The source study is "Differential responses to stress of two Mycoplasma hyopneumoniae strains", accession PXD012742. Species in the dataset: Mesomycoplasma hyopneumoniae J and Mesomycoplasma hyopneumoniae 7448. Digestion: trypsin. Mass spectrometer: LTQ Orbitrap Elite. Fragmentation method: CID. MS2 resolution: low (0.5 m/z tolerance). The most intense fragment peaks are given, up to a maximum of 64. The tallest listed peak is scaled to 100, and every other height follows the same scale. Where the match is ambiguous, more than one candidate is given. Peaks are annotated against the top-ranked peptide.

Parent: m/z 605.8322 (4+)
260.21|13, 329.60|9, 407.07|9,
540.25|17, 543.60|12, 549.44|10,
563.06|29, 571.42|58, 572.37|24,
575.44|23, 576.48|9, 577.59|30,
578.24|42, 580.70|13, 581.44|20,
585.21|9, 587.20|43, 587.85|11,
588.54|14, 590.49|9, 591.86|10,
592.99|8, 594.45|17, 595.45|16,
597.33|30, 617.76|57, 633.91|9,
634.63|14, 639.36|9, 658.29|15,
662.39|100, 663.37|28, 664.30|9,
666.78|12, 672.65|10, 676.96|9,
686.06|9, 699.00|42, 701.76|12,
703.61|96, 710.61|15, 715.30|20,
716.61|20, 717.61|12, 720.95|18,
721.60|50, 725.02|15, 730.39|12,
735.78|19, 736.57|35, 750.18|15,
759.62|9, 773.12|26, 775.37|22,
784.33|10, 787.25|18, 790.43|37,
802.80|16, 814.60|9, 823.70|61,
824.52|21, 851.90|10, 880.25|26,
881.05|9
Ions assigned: 260.21 is y2 +LK, 575.44 is y5 +SID, 662.39 is y6 +S, 775.37 is y7 +L, 634.63 is y11^2, 617.76 is y15^3, 571.42 is b5, 750.18 is b12^2, 823.70 is b13^2 +F, 880.25 is b14^2 +L, 587.20 is b14^3, 572.37 is b5 isotope, 576.48 is y5 isotope, 663.37 is y6 isotope
Ranking:
- TILKDYKYKDETFLSSIDLK (0.99)
PTMs: none
Chemical formula: C112H178N24O35
Monoisotopic mass: 2419.2886 Da
Bond coverage: 7 of 19
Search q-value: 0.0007
Neutral mass: 2419.300 Da